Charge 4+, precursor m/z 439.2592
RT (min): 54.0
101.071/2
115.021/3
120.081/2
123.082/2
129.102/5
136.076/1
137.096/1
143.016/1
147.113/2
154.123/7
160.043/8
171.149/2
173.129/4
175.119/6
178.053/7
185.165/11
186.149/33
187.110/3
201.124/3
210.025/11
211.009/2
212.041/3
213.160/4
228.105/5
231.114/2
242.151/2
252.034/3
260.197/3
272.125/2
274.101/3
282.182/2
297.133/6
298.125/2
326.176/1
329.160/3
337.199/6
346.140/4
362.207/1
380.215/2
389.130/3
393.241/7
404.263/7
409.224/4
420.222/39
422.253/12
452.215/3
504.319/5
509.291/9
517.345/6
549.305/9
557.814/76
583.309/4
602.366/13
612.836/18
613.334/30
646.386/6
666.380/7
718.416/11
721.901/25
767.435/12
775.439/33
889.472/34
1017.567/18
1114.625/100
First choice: LVVSLQPKDQELTKR
How sure: 99%
Modified residues: none
Monoisotopic mass: 1753.0098 Da
Cleavages seen: 9 of 14
Order not shown by the fragments: L1-V2, S4-Q6, D9-Q10, T13-K14
What each peak is: y1 175.119 | y3 404.263 | y4 517.345 | y5 646.386 | y7 889.472 | y8 1017.567 | y8(2+) 509.291 | y9 1114.625 | y9(2+) 557.814 | y12(2+) 721.901 | b2 213.160 | y9-17(2+) 549.305 | y10-18(2+) 612.836 | y10-17(2+) 613.334 | a2 185.165 | internal SL-28 173.129 | internal SL 201.124 | internal LQ 242.151 | Imm-Q 101.071
Apparently also in the isolation window: TGDVMILK, charge 2, m/z 438.75; its peaks: y1 147.113 | y2 260.197 | b3 274.101 | y4 504.319 | y6 718.416 | y7 775.439

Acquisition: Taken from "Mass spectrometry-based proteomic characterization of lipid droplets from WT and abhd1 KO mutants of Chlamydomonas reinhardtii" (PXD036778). Species of origin: Chlamydomonas reinhardtii. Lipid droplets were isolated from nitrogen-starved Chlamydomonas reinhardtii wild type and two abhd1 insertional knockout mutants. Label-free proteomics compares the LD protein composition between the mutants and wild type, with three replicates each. Experimental condition: material: isolated lipid droplets; treatment: nitrogen starvation; genotype: wild type. Proteins were digested with trypsin. These spectra were measured on Q Exactive HF.